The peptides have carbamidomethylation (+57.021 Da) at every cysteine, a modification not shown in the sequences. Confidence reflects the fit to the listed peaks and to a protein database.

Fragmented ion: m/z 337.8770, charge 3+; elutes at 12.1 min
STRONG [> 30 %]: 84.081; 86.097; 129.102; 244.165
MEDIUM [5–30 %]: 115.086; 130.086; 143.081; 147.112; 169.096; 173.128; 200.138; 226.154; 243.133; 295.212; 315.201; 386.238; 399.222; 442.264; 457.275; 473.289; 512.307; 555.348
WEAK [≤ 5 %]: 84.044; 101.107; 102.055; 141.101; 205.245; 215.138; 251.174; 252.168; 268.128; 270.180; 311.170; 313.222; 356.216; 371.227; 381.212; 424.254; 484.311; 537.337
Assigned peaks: 84.044 (imm E-H2O) | 84.081 (imm K-NH3) | 86.097 (imm L/I) | 101.107 (imm K) | 102.055 (imm E) | 115.086 (AA-CO internal) | 129.102 (y1-H2O) | 130.086 (y1-NH3) | 141.101 (AP-CO internal) | 143.081 (AA internal) | 147.112 (y1) | 169.096 (AP internal) | 200.138 (b2) | 215.138 (LE-CO internal) | 226.154 (y2-H2O) | 243.133 (LE internal) | 244.165 (y2) | 295.212 (b3-H2O) | 311.170 (AAAP internal) | 313.222 (b3) | 315.201 (y3) | 356.216 (LEL internal) | 371.227 (KLE internal) | 386.238 (y4) | 424.254 (b4-H2O) | 442.264 (b4) | 457.275 (y5) | 484.311 (KLEL internal) | 537.337 (b5-H2O) | 555.348 (b5)
Proposed peptides:
1. AKLELAAAPK, firm
Modified residues: none; Elemental formula: C46H82N12O13; Calculated mass: 1010.6124 Da; Share of listed intensity explained: 89%; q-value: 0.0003; Measured neutral mass: 1010.609 Da; Stretches of unproven order: A1-K2

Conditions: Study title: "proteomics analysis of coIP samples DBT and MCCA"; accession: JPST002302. Sample: Mus musculus. Sample conditions: genotype: wild type; treatment: anti-DBT antibody pull-down. Protein digestion was performed with trypsin. MS/MS on Q Exactive, fragmentation by HCD.